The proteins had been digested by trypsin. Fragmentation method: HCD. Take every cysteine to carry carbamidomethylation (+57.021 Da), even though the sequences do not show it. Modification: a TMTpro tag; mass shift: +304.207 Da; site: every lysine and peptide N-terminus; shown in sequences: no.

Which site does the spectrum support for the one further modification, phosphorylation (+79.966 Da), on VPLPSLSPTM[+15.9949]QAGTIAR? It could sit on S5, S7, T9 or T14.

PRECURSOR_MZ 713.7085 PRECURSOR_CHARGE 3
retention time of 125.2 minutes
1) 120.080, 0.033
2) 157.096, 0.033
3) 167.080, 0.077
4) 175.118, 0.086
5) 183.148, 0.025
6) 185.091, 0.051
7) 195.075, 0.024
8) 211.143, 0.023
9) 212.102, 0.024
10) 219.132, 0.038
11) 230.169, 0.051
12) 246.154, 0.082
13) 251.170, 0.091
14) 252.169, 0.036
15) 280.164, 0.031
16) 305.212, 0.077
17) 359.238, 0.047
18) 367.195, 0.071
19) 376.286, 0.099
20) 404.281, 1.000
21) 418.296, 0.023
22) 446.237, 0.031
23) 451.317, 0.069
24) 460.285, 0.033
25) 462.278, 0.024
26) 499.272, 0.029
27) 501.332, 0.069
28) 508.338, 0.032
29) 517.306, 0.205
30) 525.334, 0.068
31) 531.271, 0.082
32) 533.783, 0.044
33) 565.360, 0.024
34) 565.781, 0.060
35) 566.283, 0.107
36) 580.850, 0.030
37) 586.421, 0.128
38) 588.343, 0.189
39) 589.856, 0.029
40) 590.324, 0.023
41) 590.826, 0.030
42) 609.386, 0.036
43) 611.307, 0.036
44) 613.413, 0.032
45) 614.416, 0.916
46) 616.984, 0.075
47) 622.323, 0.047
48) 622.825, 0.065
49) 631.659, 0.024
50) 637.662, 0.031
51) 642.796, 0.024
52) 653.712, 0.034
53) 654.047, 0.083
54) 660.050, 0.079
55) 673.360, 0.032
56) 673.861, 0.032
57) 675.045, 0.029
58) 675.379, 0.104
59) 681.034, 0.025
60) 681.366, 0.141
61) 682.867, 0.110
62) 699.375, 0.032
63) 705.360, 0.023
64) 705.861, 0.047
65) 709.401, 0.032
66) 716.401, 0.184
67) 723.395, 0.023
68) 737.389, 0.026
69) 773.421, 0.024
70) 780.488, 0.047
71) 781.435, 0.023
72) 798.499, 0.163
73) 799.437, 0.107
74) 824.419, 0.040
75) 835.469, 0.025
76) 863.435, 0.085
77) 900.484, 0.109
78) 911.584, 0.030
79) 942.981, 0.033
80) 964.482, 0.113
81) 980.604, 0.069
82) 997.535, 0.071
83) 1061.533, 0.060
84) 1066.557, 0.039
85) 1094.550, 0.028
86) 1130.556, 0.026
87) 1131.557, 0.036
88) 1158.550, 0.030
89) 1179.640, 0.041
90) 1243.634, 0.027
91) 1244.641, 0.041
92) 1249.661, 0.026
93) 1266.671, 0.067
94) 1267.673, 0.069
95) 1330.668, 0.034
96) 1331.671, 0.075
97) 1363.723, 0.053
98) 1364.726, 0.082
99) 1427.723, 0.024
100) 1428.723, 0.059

What is seen for b5 at 798.499 and b6 at 911.584 fits S7 and does not fit S5. The signal assigned to y10^2 at 531.271, y9 at 964.482 and y10 at 1061.533 is compatible with S7 and not with T9. The fragment evidence, y5 at 517.306, y6 at 588.343 and y7 at 716.401, agrees with S7 but not with T14. VPLPSLS[+79.9663]PTM[+15.9949]QAGTIAR, modified at S7.

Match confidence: firm, 99%
Peak annotations:
157.096: internal PS-CO
167.080: internal PS-H2O
175.118: y1
183.148: internal PL-CO
185.091: internal PS
211.143: internal PL
246.154: y2
305.212: tag ion
359.238: y3
376.286: a1
404.281: b1
460.285: y4
499.272: y10-CH4SO^2
501.332: b2
517.306: y5
531.271: y10^2
565.781: y11-H3PO4^2
586.421: a3
588.343: y6
614.416: b3
622.323: y12-H3PO4^2
622.825: y12-H3PO4^2 isotope
699.375: y7-NH3
716.401: y7
780.488: b5-H2O
798.499: b5
799.437: y8-CH4SO
863.435: y8
900.484: y9-CH4SO
911.584: b6
964.482: y9
980.604: b7-H3PO4
997.535: y10-CH4SO
1061.533: y10
1130.556: y11-H3PO4
1131.557: y11-H3PO4 isotope
1243.634: y12-H3PO4
1330.668: y13-H3PO4
1427.723: y14-H3PO4